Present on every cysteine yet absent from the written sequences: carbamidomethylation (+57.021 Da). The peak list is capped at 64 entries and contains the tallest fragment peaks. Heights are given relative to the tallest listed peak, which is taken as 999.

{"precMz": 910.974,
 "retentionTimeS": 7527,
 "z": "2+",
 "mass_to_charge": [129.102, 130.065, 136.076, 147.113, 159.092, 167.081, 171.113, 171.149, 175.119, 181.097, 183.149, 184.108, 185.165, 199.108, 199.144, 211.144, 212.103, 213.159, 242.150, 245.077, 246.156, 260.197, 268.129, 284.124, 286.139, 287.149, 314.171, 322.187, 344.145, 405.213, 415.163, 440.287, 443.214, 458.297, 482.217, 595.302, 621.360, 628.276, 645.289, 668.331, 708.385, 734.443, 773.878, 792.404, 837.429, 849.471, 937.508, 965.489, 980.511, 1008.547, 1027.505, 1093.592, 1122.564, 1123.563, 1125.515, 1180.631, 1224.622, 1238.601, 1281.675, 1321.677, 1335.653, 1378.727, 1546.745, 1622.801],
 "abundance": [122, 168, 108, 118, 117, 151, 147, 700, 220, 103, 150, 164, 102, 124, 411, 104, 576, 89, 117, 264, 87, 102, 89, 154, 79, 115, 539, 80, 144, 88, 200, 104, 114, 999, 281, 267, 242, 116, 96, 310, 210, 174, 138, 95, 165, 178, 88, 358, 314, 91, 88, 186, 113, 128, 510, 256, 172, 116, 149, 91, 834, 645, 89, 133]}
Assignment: VVDEPTSLMDLYPTLK [99%]
Modified residues: none
Matched intensity: 49%
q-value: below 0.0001
Protein match: Sulfatase N-terminal domain-containing protein (arsh, A0A8C4EWY2)
Residues: 397-412
Peaks accounted for: 147.113 is y1; 260.197 is y2; 458.297 is y4; 621.360 is y5; 734.443 is y6; 849.471 is y7; 980.511 is y8; 1093.592 is y9; 1180.631 is y10; 1281.675 is y11; 1378.727 is y12; 1622.801 is y14; 199.144 is b2; 314.171 is b3; 443.214 is b4; 129.102 is y1-H2O; 440.287 is y4-H2O; 171.149 is a2; 171.113 is internal PT-CO; 181.097 is internal PT-H2O; 199.108 is internal PT; 245.077 is internal DE; 268.129 is internal PTS-H2O; 286.139 is internal PTS; 344.145 is internal VDE; 645.289 is internal PTSLMD; 136.076 is imm. Y
Looks chimeric with: WSPNPLCQEIICFR [z=2] - 175.119 is y1; 322.187 is y2; 482.217 is y3; 595.302 is y4; 708.385 is y5; 837.429 is y6; 965.489 is y7; 1125.515 is y8; 1238.601 is y9; 1335.653 is y10; 1546.745 is y12

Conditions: This one is from Dicentrarchus labrax. Experimental condition: material: liver; time: 85 days of feeding. Protein digestion was performed with trypsin. The mass spectrometer used for acquisition was Q Exactive.